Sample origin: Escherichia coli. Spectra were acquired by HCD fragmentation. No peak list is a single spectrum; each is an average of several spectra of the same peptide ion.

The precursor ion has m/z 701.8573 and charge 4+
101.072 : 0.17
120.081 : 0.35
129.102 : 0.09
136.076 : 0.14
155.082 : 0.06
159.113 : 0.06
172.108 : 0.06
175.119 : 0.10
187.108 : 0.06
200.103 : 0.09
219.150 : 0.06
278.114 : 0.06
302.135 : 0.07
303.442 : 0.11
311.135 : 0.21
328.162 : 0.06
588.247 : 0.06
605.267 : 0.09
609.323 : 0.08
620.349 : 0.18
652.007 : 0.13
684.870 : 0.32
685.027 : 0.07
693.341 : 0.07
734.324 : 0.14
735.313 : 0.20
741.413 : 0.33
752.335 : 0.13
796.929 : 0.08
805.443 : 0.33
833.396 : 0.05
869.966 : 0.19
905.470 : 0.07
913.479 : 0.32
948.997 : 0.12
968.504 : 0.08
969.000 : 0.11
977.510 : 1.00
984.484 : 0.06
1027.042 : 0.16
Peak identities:
175.12 y1 +R
620.35 y11²⁺
684.87 y12²⁺ +E
741.41 y13²⁺ +L
805.44 y14²⁺ +Q
869.97 y15²⁺ +E
913.48 y16²⁺ +S
609.32 y16³⁺
949.00 y17²⁺ +A
977.51 y18²⁺ +G
652.01 y18³⁺
1027.04 y19²⁺ +V
685.03 y19³⁺
200.10 b2 +QA
328.16 b3 +Q
605.27 b5 +YN
752.34 b6 +F
796.93 y14-NH3²⁺
968.50 y18-H2O²⁺
969.00 y18-NH3²⁺
311.14 b3-NH3
588.25 b5-NH3
734.32 b6-H2O
735.31 b6-NH3
833.40 b7-H2O
101.07 a1
172.11 a2
159.11 SV-CO internal
187.11 SV internal
278.11 YN internal
120.08 immonium F
136.08 immonium Y
Proposed sequence: QAQYNFVGASEQLESAHRSVVQTVR
Estimated confidence: confident
Not ruled out: none
Chemical formula: C120H190N38O40; Theoretical neutral mass: 2803.4002 Da; Cleavages seen: 13 of 24; Protein match: Outer membrane protein TolC (tolC, P02930); Protein's organism: Escherichia coli; Residues whose order the peaks leave open: Q1-A2, Y4-N5, S15-V24